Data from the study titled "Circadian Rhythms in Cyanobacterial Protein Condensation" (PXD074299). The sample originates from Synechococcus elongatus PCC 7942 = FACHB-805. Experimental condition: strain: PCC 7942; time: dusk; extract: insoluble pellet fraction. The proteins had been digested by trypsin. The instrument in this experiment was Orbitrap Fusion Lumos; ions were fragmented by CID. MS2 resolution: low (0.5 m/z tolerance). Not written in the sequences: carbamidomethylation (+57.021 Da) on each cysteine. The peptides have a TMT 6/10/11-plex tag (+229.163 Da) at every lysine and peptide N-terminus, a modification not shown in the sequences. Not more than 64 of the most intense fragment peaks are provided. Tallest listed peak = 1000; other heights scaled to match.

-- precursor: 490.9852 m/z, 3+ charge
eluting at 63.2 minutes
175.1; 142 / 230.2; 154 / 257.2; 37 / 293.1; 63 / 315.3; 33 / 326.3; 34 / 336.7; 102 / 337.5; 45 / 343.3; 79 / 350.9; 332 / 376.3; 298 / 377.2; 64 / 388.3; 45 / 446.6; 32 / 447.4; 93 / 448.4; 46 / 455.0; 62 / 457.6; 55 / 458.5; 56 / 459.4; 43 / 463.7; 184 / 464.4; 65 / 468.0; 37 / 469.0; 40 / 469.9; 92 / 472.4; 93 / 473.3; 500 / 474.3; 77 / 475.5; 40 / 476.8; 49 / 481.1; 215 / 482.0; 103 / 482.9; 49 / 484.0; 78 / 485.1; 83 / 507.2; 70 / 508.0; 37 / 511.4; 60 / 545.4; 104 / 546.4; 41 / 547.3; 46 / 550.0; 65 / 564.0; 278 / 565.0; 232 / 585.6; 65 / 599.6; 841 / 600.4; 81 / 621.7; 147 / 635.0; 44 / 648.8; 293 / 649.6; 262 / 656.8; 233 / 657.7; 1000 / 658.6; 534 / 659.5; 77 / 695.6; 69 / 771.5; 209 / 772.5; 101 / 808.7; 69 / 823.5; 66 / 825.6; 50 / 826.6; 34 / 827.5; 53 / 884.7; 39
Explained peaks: y(1)+ = 175.1 | y(4)++ = 230.2 | a(1)+ = 315.3 | b(1)+ = 343.3 | b(2)++ = 350.9 | b(4)++ = 463.7 | precursor-H2O+++ = 485.1 | y(5)+ = 545.4 | y(5)+ 13C = 546.4 | b(6)++ = 564.0 | b(7)++ = 599.6 | b(8)++ = 648.8 | y(7)+ = 771.5 | y(7)+ 13C = 772.5
Proposed peptides:
1. LKPESLAVR | 0.99
Mass error: +0.2 ppm; Matched intensity: 33%; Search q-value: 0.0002; Species: Synechococcus elongatus; Measured neutral mass: 1469.934 Da; Order taken from the database: P3-E4